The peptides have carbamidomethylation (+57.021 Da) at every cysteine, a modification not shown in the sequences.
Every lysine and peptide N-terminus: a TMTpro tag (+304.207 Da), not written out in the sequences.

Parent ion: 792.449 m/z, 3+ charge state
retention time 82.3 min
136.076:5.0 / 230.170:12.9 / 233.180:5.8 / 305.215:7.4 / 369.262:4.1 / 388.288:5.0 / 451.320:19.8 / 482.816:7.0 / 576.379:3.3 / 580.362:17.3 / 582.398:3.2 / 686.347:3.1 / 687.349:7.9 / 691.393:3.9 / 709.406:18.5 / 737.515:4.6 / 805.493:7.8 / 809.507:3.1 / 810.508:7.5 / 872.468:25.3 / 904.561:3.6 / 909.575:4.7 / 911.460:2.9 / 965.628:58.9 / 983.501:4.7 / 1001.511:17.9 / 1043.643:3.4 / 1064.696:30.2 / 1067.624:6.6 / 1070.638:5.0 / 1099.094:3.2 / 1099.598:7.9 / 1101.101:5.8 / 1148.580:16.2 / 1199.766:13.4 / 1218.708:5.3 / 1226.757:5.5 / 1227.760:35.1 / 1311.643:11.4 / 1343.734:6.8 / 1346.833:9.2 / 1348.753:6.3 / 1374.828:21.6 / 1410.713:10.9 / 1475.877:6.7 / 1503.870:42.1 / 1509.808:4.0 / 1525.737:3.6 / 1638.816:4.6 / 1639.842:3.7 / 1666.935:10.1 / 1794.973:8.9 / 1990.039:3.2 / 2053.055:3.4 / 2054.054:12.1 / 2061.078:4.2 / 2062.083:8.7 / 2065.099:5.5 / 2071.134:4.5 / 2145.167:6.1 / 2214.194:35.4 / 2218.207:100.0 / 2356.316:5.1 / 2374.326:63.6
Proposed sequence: KLDVYFEYEEK
ID confidence: 0.99
Other contenders: none
Modified residues: only the fixed ones
Calculated monoisotopic mass: 2374.3242 Da
Matched intensity: 50%
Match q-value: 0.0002
Stretches of unproven order: none
What each peak is: y1 = 451.320, y2 = 580.362, y3 = 709.406, y4 = 872.468, y5 = 1001.511, y6 = 1148.580, y7 = 1311.643, y8 = 1410.713, y9 = 1525.737, y10 = 1638.816, b1 = 737.515, b1++ = 369.262, b3 = 965.628, b4 = 1064.696, b5 = 1227.760, b6 = 1374.828, b7 = 1503.870, b8 = 1666.935, y3-H2O = 691.393, y5-H2O = 983.501, a5 = 1199.766, a6 = 1346.833, a7 = 1475.877, Y immonium = 136.076, whole tag = 305.215

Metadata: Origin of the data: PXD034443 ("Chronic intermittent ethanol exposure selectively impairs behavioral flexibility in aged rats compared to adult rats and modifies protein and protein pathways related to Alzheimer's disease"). This sample is of Rattus norvegicus origin. The protease here was trypsin. MS instrument: Q Exactive HF.